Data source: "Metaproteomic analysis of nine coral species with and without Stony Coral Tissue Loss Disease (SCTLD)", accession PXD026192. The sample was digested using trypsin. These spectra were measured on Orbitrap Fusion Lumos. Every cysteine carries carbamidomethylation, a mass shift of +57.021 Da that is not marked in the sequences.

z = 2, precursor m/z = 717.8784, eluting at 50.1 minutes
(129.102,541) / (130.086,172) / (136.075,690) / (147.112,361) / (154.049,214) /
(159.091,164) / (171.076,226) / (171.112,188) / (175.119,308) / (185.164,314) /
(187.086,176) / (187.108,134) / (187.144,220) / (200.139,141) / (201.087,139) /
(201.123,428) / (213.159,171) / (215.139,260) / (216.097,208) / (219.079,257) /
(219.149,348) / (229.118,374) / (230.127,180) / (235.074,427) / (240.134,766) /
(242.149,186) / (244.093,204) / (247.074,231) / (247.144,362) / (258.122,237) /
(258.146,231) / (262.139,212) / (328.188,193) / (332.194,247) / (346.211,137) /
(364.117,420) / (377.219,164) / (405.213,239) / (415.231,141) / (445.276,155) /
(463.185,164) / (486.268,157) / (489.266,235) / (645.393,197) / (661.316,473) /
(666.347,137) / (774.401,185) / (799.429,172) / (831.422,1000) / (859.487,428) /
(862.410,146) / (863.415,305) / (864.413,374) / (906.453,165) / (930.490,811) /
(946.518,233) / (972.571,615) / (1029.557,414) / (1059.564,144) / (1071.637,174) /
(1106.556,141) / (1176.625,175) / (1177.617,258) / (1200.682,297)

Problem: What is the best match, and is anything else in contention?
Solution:
1. SM[+15.9949]EVIDVSLLGGAK, 99%

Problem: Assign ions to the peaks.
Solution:
  147.11 y1
  332.19 y4
  445.28 y5
  645.39 y7
  859.49 y9
  972.57 y10
  1071.64 y11
  1200.68 y12
  235.07 b2
  364.12 b3
  463.19 b4
  129.10 y1-H2O
  130.09 y1-NH3
  200.14 y2-H2O
  201.12 y2-NH3
  258.15 y3-NH3
  171.08 b2-CH4SO
  328.19 int. VID

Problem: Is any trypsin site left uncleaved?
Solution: Zero.

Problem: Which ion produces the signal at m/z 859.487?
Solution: m/z 859.487 is identified as y9, representing the last 9 residues (DVSLLGGAK), charge 1+.

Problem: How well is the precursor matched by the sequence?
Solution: Calculated m/z: 717.8791; error: -0.9 ppm.